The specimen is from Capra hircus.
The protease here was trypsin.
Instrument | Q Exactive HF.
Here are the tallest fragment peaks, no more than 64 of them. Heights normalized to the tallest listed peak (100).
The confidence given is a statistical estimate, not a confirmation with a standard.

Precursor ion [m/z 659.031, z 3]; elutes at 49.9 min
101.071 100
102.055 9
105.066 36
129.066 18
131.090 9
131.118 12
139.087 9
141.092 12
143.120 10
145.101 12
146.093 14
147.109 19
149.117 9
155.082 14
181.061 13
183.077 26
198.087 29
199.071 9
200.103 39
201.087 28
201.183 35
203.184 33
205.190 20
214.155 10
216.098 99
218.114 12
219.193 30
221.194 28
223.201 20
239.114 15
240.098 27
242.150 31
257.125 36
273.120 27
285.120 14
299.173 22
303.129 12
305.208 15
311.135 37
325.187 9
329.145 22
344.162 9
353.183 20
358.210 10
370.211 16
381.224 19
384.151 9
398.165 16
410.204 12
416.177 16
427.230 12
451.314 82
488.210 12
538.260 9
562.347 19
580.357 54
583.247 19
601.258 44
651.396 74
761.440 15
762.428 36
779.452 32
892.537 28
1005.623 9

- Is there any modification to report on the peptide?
  Yes. To be listed: acetylation on the N-terminus and an iTRAQ 8-plex tag on K15.

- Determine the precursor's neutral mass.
  Using (m/z − 1.00728) × 3, the mass is 1974.071 Da.

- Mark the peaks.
  * 451.31 = y1
* 580.36 = y2
* 651.40 = y3
* 779.45 = y4
* 892.54 = y5
* 1005.62 = y6
* 201.09 = b2
* 329.15 = b3
* 416.18 = b4
* 601.26 = b6
* 562.35 = y2-H2O
* 761.44 = y4-H2O
* 762.43 = y4-NH3
* 381.22 = y4-H2O++
* 183.08 = b2-H2O
* 311.14 = b3-H2O
* 398.17 = b4-H2O
* 583.25 = b6-H2O
* 273.12 = int. SQG
* 285.12 = int. SQS-H2O
* 299.17 = int. QGI
* 303.13 = int. SQS
* 427.23 = int. QGIQ
* 101.07 = imm. Q
* 102.06 = imm. E

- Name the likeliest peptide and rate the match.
  (ac)-ASQSQGIQQLLQAEK(itraq8) (prob. 0.99)